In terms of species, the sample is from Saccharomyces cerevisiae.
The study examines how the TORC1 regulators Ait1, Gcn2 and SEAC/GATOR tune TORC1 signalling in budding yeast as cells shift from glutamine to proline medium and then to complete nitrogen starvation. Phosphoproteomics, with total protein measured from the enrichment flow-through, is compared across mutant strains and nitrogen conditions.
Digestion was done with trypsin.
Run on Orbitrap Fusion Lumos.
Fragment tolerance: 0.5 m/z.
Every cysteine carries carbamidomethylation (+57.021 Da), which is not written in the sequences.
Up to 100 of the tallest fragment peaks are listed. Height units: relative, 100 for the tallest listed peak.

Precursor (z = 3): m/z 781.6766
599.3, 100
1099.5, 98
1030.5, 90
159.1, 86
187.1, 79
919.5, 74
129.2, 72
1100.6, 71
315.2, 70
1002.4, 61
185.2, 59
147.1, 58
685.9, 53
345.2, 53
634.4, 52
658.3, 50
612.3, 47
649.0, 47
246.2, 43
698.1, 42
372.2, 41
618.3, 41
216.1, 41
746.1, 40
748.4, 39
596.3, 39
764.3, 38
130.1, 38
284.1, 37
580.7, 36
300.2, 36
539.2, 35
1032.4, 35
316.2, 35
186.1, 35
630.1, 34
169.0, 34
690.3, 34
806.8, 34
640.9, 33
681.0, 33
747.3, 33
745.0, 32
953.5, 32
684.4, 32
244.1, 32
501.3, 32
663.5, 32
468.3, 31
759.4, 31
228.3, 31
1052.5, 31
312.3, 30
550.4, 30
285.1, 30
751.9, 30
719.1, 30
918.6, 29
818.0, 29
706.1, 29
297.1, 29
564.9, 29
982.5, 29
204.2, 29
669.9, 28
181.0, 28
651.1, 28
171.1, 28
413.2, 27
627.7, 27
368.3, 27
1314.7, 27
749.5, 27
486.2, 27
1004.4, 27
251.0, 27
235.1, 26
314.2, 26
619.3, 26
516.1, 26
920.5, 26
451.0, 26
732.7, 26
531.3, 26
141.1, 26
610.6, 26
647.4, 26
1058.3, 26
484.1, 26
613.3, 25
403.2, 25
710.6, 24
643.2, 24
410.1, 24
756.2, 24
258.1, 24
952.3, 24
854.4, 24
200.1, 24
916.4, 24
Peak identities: 147.1: y1, 246.2: y2, 345.2: y3, 531.3: y5, 618.3: y6, 919.5: y9, 599.3: y11(2+), 187.1: b2, 315.2: b3, 372.2: b4, 501.3: b5, 129.2: y1-18, 1314.7: y13-98, 297.1: b3-18, 484.1: b5-17, 564.9: b11-18(2+), 854.4: b16-18(2+), 159.1: a2, 920.5: y9 isotope
Proposed sequence: DAQGEESTINTPT(+79.97)GDESGEVVK
Posterior probability: 0.75
Runners-up: DAQGEESTINT(+79.97)PTGDESGEVVK, 0.15
These differ only in where the modification sits.
Source protein: Nucleolar protein 13 (NOP13, P53883) | Protein positions: 95-116 | Organism: Saccharomyces cerevisiae | Neutral mass: 2342.008 Da